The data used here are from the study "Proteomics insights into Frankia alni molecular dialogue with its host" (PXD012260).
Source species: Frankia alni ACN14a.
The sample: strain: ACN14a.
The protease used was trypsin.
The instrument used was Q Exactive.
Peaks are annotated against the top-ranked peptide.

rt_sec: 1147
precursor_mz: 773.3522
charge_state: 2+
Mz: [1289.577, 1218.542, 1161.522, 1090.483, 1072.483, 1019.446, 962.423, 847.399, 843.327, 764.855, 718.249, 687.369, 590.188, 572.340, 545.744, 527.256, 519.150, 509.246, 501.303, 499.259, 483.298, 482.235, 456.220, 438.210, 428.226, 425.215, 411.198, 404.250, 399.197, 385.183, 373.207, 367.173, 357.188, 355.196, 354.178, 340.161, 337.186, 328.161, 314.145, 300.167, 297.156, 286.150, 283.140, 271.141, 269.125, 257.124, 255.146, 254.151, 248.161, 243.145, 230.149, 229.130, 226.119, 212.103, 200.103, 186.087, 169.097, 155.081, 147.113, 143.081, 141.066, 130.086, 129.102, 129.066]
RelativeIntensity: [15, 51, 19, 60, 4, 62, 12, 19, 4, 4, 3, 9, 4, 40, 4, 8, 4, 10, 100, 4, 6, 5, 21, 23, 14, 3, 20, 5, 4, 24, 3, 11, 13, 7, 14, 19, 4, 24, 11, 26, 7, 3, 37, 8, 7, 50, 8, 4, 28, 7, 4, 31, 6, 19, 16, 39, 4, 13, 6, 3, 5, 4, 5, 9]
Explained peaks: 147.113 -> y1; 248.161 -> y2; 404.250 -> y4; 501.303 -> y5; 572.340 -> y6; 687.369 -> y7; 847.399 -> y8; 962.423 -> y9; 1019.446 -> y10; 1090.483 -> y11; 545.744 -> y11²⁺; 1161.522 -> y12; 1218.542 -> y13; 1289.577 -> y14; 129.066 -> b2; 186.087 -> b3; 257.124 -> b4; 328.161 -> b5; 385.183 -> b6; 456.220 -> b7; 527.256 -> b8; 129.102 -> y1-H2O; 130.086 -> y1-NH3; 230.149 -> y2-H2O; 1072.483 -> y11-H2O; 367.173 -> b6-H2O; 438.210 -> b7-H2O; 509.246 -> b8-H2O; 229.130 -> a4; 300.167 -> a5; 357.188 -> a6; 428.226 -> a7; 499.259 -> a8; 143.081 -> internal AA; 155.081 -> internal PG; 169.097 -> internal AP; 200.103 -> internal GAA; 226.119 -> internal APG; 254.151 -> internal PGV; 271.141 -> internal AAGA; 355.196 -> internal PGVT
Potential peptides:
#1 AGGAAGAAGDC[Carbamidomethyl]DAPGVTK, 99%
Mods: carbamidomethylation on C11; Molecular formula: C61H100N20O25S; Error: +0.6 ppm; Bond coverage: 15 of 17; Species: Frankia alni; Termini: one end was not made by the enzyme; Stretches of unproven order: A1-G2, G15-V16